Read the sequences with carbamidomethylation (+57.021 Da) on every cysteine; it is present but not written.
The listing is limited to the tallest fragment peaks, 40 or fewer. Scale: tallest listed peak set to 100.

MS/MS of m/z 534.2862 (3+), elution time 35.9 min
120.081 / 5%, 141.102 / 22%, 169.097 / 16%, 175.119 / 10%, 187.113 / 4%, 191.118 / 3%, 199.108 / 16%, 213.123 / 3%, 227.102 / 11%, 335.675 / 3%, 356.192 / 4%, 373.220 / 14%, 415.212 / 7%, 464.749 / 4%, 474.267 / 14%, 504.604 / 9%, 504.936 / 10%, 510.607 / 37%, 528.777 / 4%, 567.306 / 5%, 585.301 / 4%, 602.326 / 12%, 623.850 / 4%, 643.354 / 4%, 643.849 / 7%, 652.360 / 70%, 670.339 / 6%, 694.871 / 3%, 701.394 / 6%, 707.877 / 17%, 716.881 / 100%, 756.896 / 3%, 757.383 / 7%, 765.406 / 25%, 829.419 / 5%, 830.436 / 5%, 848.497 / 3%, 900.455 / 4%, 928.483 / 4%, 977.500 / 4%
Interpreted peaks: y1 +R at 175.12 | y3 +PT at 373.22 | y3^2+ at 187.11 | y4 +T at 474.27 | y5 +Q at 602.33 | y6 +V at 701.39 | y7 +E at 830.44 | y8 +F at 977.50 | y9^2+ +R at 567.31 | y10^2+ +I at 623.85 | y11^2+ +G at 652.36 | y12^2+ +E at 716.88 | y13^2+ +P at 765.41 | y13^3+ at 510.61 | b2 +AP at 169.10 | b8 at 900.46 | y3-NH3 at 356.19 | y5-NH3 at 585.30 | y11-H2O^2+ at 643.35 | y11-NH3^2+ at 643.85 | y12-H2O^2+ at 707.88 | y13-NH3^2+ at 756.90 | a2 at 141.10 | internal TP at 199.11 | internal PE at 227.10 | imm. F at 120.08
Putative peptide: APEGIRFEVQTPTR (confidence 0.99)
PTMs: none
Molecular formula: C70H113N21O22
Monoisotopic mass: 1599.8369 Da
Precursor error: -0.1 ppm
Protein match: Large ribosomal subunit protein uL6 (rplF, Q0RRQ6)
Location: 117-130
Stretches of unproven order: P12-T13

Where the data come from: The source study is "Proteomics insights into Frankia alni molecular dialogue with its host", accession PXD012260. The sample derives from Frankia alni ACN14a. Recorded for this sample: strain: ACN14a. Peptides were produced with trypsin as the protease. The instrument in this experiment was Q Exactive.